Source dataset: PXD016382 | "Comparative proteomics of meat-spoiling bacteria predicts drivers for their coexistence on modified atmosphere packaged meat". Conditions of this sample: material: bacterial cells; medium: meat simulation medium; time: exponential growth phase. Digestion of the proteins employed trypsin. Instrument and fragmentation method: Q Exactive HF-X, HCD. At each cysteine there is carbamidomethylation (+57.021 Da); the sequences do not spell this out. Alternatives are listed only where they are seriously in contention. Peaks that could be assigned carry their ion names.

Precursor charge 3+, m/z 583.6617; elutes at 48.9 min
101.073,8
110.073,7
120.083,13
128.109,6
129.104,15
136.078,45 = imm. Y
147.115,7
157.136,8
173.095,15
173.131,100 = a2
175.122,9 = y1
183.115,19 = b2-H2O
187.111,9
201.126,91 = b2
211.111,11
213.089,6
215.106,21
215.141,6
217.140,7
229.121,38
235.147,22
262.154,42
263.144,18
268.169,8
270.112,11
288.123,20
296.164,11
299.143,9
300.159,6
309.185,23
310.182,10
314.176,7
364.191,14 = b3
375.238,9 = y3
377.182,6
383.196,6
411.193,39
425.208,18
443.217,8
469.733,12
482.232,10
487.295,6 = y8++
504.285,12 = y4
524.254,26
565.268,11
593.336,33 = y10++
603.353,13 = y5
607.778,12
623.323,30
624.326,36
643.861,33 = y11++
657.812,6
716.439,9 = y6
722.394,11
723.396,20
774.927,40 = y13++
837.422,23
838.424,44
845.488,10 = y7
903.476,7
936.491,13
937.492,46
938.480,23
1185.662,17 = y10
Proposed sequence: TVYVTPDKELVESLR, 0.99
Formula: C78H129N19O26
Bonds covered: 11 of 14
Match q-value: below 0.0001
Source protein: Rqc2 homolog RqcH (rqcH, A0A2R8A0A1)
Protein positions: 552-566
Protein's organism: Carnobacterium divergens
Order not fixed by the main ion series: T1-V2, P6-D7, S13-L14
Apparently also in the isolation window: EVVDVVFDSR (2+, m/z 582.81): 229.121: b2, 262.154: y2, 377.182: y3, 443.217: b4, 524.254: y4, 623.323: y5, 722.394: y6, 837.422: y7, 936.491: y8